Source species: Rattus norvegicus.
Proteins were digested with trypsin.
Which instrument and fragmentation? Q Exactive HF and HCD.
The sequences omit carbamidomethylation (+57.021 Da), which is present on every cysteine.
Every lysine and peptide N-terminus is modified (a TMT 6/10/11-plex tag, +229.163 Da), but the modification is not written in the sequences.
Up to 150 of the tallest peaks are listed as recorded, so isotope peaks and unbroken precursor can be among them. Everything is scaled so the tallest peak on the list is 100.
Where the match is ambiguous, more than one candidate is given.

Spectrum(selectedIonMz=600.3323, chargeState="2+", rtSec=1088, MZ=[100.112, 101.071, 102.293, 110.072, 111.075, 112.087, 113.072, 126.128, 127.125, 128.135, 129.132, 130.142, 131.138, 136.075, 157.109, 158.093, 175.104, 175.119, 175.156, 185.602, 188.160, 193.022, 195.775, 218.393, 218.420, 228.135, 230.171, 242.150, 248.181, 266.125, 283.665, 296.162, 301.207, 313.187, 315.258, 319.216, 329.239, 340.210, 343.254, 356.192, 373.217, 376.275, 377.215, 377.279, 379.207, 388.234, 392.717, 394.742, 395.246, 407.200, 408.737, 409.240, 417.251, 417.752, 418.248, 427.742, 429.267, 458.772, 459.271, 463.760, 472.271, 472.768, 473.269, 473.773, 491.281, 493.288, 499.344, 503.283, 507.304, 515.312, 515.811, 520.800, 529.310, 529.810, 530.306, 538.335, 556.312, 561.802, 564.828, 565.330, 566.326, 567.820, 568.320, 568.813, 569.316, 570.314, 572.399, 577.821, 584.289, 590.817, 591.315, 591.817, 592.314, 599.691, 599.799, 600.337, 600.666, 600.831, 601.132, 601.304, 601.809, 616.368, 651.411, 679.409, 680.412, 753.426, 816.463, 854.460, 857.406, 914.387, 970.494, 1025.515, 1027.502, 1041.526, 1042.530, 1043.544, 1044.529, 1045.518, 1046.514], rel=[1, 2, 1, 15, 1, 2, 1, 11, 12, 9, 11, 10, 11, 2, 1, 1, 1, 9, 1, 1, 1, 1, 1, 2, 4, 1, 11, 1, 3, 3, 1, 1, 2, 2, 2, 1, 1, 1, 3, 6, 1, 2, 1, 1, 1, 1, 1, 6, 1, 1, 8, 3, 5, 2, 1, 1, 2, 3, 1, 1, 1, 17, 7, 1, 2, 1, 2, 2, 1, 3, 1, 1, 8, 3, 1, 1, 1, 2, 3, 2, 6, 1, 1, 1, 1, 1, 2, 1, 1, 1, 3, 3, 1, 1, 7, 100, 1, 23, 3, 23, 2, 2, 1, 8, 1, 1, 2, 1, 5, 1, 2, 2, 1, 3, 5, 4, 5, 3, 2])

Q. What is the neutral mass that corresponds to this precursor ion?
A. 1198.650 Da, where the mass equals 2 times (m/z − 1.00728).

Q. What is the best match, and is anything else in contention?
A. ICIHTNGR (prob. 0.95)

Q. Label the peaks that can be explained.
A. 110.072 imm H, 111.075 imm H isotope, 112.087 imm R-17, 126.128 tag reporter, 127.125 tag reporter, 128.135 tag reporter, 129.132 tag reporter, 130.142 tag reporter, 131.138 tag reporter, 157.109 y1-18, 158.093 y1-17, 175.119 y1, 230.171 tag ion, 315.258 a1, 343.254 b1, 377.215 b4^2, 427.742 b5^2, 503.283 b2, 584.289 y5, 591.315 p-18^2, 591.817 p-17^2, 592.314 p-17^2 isotope, 616.368 b3, 753.426 b4, 854.460 b5, 857.406 y7

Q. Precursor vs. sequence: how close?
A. The error is +4.7 ppm relative to the theoretical m/z of 600.3295.